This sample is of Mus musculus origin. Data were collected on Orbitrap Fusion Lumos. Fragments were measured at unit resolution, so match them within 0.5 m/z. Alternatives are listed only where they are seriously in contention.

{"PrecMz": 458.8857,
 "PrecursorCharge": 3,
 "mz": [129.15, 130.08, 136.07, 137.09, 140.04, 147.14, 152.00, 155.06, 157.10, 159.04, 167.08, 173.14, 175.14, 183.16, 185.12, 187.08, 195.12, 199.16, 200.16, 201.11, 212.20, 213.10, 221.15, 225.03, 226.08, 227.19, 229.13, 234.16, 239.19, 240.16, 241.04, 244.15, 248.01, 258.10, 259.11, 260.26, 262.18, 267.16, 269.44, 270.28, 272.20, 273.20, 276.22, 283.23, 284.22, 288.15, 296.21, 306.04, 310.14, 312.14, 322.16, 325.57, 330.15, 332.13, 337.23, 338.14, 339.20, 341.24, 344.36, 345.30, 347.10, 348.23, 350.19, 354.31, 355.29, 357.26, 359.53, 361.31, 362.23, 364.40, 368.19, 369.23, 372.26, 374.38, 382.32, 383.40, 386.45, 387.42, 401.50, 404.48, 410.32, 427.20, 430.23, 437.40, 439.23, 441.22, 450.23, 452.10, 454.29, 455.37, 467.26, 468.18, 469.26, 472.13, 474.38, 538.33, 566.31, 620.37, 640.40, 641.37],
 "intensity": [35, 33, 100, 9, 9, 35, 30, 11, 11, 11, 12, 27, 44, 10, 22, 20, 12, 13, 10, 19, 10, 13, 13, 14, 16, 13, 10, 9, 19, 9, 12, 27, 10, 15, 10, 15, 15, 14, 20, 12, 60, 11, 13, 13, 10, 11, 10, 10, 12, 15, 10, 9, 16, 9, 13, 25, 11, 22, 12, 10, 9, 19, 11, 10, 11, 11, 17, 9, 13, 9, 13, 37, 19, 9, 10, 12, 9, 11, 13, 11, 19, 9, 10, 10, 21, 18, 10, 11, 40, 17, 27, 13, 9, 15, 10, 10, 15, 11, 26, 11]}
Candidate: VTHEVAGELS[+79.9663]PR [80%] / VT[+79.9663]HEVAGELSPR [20%]
Species: Mus musculus | Neutral mass: 1373.635 Da
Labelled peaks under the best match: 173.14 -> a_2; 175.14 -> y_1; 183.16 -> b_2-H2O; 201.11 -> b_2; 272.20 -> y_2; 338.14 -> b_3; 341.24 -> y_3-H3PO4 or y_5²⁺; 439.23 -> y_3; 454.29 -> y_4-H3PO4; 455.37 -> y_4-H3PO4 iso1; 467.26 -> b_4; 566.31 -> b_5